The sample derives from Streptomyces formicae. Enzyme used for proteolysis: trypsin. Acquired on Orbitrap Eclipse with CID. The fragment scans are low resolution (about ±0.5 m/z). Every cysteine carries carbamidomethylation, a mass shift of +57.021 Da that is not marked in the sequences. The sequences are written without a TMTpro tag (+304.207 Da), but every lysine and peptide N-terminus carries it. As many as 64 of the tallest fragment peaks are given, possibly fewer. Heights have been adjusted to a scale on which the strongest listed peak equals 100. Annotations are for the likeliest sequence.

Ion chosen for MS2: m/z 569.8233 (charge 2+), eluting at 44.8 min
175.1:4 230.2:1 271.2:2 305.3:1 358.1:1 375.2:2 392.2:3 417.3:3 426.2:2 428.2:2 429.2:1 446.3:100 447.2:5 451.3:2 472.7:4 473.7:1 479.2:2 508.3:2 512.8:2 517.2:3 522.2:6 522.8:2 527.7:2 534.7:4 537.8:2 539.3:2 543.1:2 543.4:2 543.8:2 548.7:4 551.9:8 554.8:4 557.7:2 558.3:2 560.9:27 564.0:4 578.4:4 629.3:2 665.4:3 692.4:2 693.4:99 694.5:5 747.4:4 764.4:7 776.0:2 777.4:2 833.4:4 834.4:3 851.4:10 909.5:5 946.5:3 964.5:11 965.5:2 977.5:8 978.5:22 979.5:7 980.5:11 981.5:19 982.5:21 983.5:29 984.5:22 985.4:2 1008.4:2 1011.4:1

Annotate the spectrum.
175.1 [y1]; 375.2 [y3]; 446.3 [y4]; 747.4 [y7]; 392.2 [b1]; 479.2 [b2]; 578.4 [b3]; 693.4 [b4]; 764.4 [b5]; 851.4 [b6]; 964.5 [b7]; 833.4 [b6-H2O]; 946.5 [b7-H2O]; 451.3 [a2]; 665.4 [a4]; 560.9 [p-H2O 2+]; 447.2 [y4 iso1]; 694.5 [b4 iso1]; 965.5 [b7 iso1]

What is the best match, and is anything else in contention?
SSVDASLR
Probability correct: 99%

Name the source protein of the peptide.
Aldo-keto reductase (KY5_2459c, A0A291Q7M1), residues 125 to 132.

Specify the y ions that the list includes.
y1, y3, y4 and y7.

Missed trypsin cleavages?
There are none.

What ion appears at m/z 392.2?
For m/z 392.2, the assignment is b1: the first residue (S), charge 1+.